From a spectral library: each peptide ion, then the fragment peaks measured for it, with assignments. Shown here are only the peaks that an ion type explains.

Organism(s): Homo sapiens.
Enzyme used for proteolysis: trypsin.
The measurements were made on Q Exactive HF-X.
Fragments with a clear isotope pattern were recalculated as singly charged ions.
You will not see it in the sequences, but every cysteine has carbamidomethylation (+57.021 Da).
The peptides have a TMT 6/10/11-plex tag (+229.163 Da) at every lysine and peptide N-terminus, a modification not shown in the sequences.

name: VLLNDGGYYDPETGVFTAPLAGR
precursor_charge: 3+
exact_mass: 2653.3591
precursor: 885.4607
mass_to_charge: [102.055,112.087,120.081,136.076,158.092,159.077,175.119,183.149,185.092,199.108,211.144,213.087,215.114,227.103,230.077,230.170,231.098,232.140,279.098,282.181,286.151,301.243,303.177,310.140,328.150,329.238,342.129,385.172,414.328,442.161,442.323,456.244,484.240,496.287,513.314,527.412,555.407,567.324,584.352,669.449,685.399,784.477,814.459,832.468,841.498,870.525,881.496,898.519,931.536,988.558,1033.588,1061.583,1071.594,1089.605,1196.652,1200.636,1218.646,1224.646,1297.688,1315.700,1322.652,1339.672,1430.729,1547.759]
relInt: [21,18,81,999,42,26,115,49,45,188,51,71,18,302,37,190,21,71,44,71,42,96,54,173,122,267,50,77,22,24,316,104,48,111,477,23,238,21,228,122,351,360,17,648,170,42,43,652,123,336,169,349,19,283,38,32,67,129,79,419,28,529,36,22]
ann: ["E immonium","R-NH3 immonium","F immonium","Y immonium","y1-NH3","internal TG","y1","internal PL-CO","internal DP-CO","internal PE-CO","internal PL","internal DP","y2-NH3","internal PE","internal ND","whole tag","internal ET","y2","internal YD","internal APL","y3-NH3","a1","y3","internal PET-H2O","internal PET","b1","internal DPE","internal PETG","a2","internal YYD","b2","internal LLND","internal PETGV","y5-NH3","y5","a3","b3","y6-NH3","y6","b4","y7","b5","y8-H2O","y8","b6","a7","b7-NH3","b7","y9","y10","a8","b8","y11-H2O","y11","a9","y12-H2O","y12","b9","y13-H2O","y13","b10-NH3","b10","y14","b12-H2O"]
Estimated confidence: 99%

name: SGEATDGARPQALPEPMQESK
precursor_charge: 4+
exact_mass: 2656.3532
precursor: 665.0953
mass_to_charge: [101.071,230.170,357.159,376.275,463.307,574.339,592.350,702.399,703.381,720.409,790.377,948.502,1042.540,1074.537,1174.604,1299.647,1342.686,1370.685,1455.775,1483.769,1681.870,1709.865,1806.916,1909.963,1937.962]
relInt: [90,440,86,248,486,60,453,172,134,197,116,121,62,63,591,94,175,448,343,527,520,999,68,84,85]
ann: ["Q immonium","whole tag","internal PMQ","y1","y2","y3-H2O","y3","y4-H2O","y4-NH3","y4","b6","y6","y17(2+)","b9","y8","b11","a12","b12","a13","b13","a15","b15","b16","a17","b17"]
Estimated confidence: 99%

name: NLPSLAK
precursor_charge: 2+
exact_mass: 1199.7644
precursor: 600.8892
mass_to_charge: [167.082,185.092,230.171,280.166,298.176,316.218,344.213,369.214,372.744,376.276,429.302,447.313,457.298,554.352,560.397,591.884,623.370,629.422,641.382,647.430,726.472,736.455,744.483,754.467,825.502,857.567,1200.770]
relInt: [13,25,999,28,31,154,898,22,13,424,355,183,399,19,81,13,12,12,67,89,101,15,633,60,51,90,886]
ann: ["internal PS-H2O","internal PS","whole tag","internal LPS-H2O","internal LPS","a1","b1","internal PSLA","y5(2+)","y1","a2","y2","b2","b3","y3","prec-H2O(2+)","b4-H2O","y4-H2O","b4","y4","y5-H2O","b5-H2O","y5","b5","b6","y6","prec"]
Estimated confidence: 99%

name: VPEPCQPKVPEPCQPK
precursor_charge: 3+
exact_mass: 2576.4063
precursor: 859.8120
mass_to_charge: [199.107,227.103,230.170,258.091,301.244,329.239,376.278,386.149,429.740,455.317,473.331,554.389,555.337,584.364,601.392,612.245,761.419,812.412,939.532,940.480,1003.536,1066.558,1084.569,1116.585,1165.623,1183.630,1366.800,1394.792,1465.863,1493.861,1637.948,1691.961,1719.953,2023.094,2249.189]
relInt: [53,168,766,140,275,900,79,286,73,59,825,92,391,88,76,154,44,44,134,147,60,322,999,106,368,75,128,473,179,571,663,105,494,597,963]
ann: ["internal PE-CO","internal PE","whole tag","internal PC","a1","b1","y1","internal PCQ","y5(2+)","y2-H2O","y2","internal PKV","b3","y3-NH3","y3","internal PEPCQ","y4","b5","internal PCQPKV","b6","y13-NH3(2+)","y7-H2O","y7","y15-NH3(2+)","y8-H2O","y8","a8","b8","a9","b9","y10","a11","b11","y13","y15"]
Estimated confidence: 99%